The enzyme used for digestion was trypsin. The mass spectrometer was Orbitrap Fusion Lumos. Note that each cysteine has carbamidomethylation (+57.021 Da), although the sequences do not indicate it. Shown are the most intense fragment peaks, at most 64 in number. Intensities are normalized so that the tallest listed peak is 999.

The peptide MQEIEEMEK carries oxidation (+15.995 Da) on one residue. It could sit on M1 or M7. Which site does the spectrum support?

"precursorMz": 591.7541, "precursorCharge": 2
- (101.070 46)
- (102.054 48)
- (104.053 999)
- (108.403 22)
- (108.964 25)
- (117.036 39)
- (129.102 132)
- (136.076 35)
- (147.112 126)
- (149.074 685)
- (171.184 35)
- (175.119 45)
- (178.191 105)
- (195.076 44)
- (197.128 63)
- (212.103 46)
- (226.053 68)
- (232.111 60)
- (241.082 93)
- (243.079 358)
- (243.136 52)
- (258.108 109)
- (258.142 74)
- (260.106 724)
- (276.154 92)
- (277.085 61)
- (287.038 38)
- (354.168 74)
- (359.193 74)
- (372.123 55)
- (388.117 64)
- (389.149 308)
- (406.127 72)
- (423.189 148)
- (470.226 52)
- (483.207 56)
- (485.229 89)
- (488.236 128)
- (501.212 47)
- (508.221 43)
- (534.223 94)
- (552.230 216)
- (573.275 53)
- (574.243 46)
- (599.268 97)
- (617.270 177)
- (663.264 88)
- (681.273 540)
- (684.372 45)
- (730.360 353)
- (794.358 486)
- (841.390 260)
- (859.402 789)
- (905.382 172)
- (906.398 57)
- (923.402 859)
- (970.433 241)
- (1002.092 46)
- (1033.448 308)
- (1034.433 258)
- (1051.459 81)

Ion evidence (y5 at 681.273, y6 at 794.358 and y7 at 923.402) fits M7, not M1. M7 is the modified position, so the peptide reads MQEIEEM[+15.9949]EK.

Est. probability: 99%
What each peak is:
147.11	y1
276.15	y2
423.19	y3
552.23	y4
681.27	y5
794.36	y6
923.40	y7
1051.46	y8
260.11	b2
389.15	b3
129.10	y1-H2O
258.14	y2-H2O
359.19	y3-CH4SO
488.24	y4-CH4SO
534.22	y4-H2O
663.26	y5-H2O
730.36	y6-CH4SO
859.40	y7-CH4SO
905.38	y7-H2O
1033.45	y8-H2O
1034.43	y8-NH3
243.08	b2-NH3
372.12	b3-NH3
232.11	a2
243.14	internal EI
258.11	internal QE
277.09	internal EM[+15.9949]
388.12	internal EEM[+15.9949]-H2O
406.13	internal EEM[+15.9949]
101.07	immonium Q
102.05	immonium E
104.05	immonium M